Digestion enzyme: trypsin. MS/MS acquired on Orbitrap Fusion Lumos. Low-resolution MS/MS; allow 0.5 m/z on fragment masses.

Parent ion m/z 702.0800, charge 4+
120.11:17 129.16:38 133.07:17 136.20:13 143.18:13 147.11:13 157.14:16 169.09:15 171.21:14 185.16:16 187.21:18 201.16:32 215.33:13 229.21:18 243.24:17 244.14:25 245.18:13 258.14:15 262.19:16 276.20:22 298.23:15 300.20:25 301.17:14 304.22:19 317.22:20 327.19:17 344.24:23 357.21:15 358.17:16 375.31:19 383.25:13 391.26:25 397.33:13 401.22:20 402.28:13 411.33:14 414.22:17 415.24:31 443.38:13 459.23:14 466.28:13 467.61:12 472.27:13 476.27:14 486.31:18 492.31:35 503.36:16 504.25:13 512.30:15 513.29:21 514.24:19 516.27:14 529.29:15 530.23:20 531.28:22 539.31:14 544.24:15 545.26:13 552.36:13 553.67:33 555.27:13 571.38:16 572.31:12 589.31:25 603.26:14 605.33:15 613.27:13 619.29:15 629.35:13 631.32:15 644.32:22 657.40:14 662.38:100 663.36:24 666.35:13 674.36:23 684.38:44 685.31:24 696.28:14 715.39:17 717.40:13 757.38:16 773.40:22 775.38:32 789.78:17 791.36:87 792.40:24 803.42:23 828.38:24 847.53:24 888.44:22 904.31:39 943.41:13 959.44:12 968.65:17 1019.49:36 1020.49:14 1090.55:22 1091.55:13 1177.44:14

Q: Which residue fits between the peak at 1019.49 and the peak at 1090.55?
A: The two peaks differ by 71.06; this matches alanine (A), residue mass 71.04.

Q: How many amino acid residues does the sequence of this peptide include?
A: 26 amino acid residues.

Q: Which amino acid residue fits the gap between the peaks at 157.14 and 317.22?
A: Observed 160.08, residue mass 160.03, matched to cysteine (C) with carbamidomethylation.

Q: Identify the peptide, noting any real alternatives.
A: GVC[Carbamidomethyl]TLEDLADQGIDDLADIEGLTDEK [99%]

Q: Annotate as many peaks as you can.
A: 662.38 is y6, 791.36 is y7, 904.31 is y8, 129.16 is a2 or y1-H2O, 1019.49 is y9, 492.31 is y4, 775.38 is b7, 391.26 is y3, 663.36 is y6 iso1, 792.40 is y7 iso1, 644.32 is y6-H2O, 531.28 is b5, 1090.55 is y10, 773.40 is y7-H2O, 276.20 is y2, 888.44 is b8, 513.29 is b5-H2O, 317.22 is b3, 157.14 is b2, 757.38 is b7-H2O, 258.14 is y2-H2O, 605.33 is y5, 1020.49 is y9 iso1, 147.11 is y1, 1091.55 is y10 iso1, 717.40 is y13++, 959.44 is b9 or y18++

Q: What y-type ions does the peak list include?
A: y1, y2, y3, y4, y5, y6, y7, y8, y9, y10 and y13.

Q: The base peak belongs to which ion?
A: The peak at m/z 662.38 is assigned to y6, which represents the last 6 residues (GLTDEK), charge 1+.